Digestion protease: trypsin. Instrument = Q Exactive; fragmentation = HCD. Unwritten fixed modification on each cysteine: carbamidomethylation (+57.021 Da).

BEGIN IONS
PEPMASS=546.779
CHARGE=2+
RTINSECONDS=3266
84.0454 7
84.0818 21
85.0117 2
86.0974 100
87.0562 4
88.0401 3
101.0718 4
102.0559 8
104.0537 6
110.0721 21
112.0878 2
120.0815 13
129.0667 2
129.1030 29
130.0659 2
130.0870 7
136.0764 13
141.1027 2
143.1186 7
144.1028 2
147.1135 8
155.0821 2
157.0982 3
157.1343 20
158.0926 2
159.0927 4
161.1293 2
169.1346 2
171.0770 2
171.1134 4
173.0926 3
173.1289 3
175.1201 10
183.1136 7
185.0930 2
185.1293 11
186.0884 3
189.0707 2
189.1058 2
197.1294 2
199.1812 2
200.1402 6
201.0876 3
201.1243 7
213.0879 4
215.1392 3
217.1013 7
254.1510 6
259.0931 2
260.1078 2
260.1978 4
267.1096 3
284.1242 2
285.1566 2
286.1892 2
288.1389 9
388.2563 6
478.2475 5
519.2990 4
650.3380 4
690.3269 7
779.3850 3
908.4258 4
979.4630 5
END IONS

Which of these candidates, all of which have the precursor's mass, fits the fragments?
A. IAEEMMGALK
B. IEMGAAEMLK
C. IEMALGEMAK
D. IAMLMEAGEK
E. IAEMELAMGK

The answer is A, IAEEMMGALK.

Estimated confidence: 99%
Identified fragments:
147.1135  y1 +K
260.1978  y2 +L
388.2563  y4 +GA
519.2990  y5 +M
650.3380  y6 +M
779.3850  y7 +E
908.4258  y8 +E
979.4630  y9 +A
185.1293  b2 +IA
129.1030  y1-18
130.0870  y1-17
157.1343  a2
101.0718  int GA-28
129.0667  int GA
173.0926  int AE-28
189.0707  int MG
201.0876  int AE
259.0931  int EE
260.1078  int MGA
84.0454  imm. E-18
84.0818  imm. K-17
86.0974  imm. L/I
102.0559  imm. E
104.0537  imm. M